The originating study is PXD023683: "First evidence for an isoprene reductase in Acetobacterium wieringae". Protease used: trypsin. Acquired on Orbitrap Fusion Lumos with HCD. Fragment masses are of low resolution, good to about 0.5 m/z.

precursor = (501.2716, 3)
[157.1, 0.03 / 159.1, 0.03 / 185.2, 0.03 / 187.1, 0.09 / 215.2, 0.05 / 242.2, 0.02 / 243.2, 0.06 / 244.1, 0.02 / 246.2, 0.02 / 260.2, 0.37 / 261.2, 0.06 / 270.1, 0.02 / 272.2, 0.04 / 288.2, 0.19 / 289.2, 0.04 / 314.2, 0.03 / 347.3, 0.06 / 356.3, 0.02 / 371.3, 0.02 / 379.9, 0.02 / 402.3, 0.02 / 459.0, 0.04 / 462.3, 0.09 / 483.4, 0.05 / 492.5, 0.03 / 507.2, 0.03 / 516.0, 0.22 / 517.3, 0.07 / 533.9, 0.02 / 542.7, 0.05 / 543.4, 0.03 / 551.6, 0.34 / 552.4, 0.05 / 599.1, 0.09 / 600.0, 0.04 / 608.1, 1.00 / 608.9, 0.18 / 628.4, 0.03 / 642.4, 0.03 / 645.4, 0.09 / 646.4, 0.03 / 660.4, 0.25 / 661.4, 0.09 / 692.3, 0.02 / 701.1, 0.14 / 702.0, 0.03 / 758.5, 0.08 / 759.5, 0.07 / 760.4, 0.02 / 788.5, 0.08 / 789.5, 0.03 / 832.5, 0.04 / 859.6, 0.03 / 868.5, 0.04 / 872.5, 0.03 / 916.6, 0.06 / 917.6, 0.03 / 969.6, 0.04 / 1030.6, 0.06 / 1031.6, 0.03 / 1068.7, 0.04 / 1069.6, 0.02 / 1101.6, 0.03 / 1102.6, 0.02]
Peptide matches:
1) TWLANGAKPTDTVK, 99%
Theoretical neutral mass: 1500.7936 Da
Error: -0.4 ppm
Matched intensity: 67%
Backbone bonds with an ion: 11 of 13
Neutral mass: 1500.793 Da
Residues whose order the peaks leave open: P9-T10, V13-K14
Ions assigned: 246.2 -> y2 +VK, 347.3 -> y3 +T, 462.3 -> y4 +D, 660.4 -> y6 +PT, 788.5 -> y7 +K, 859.6 -> y8 +A, 916.6 -> y9 +G, 459.0 -> y9++, 1030.6 -> y10 +N, 516.0 -> y10++, 1101.6 -> y11 +A, 551.6 -> y11++, 608.1 -> y12++ +L, 701.1 -> y13++ +W, 288.2 -> b2 +TW, 642.4 -> y6-H2O, 599.1 -> y12-H2O++, 270.1 -> b2-H2O, 260.2 -> a2, 159.1 -> imm(W), 661.4 -> y6 13C, 789.5 -> y7 13C, 917.6 -> y9 13C, 1031.6 -> y10 13C, 1102.6 -> y11 13C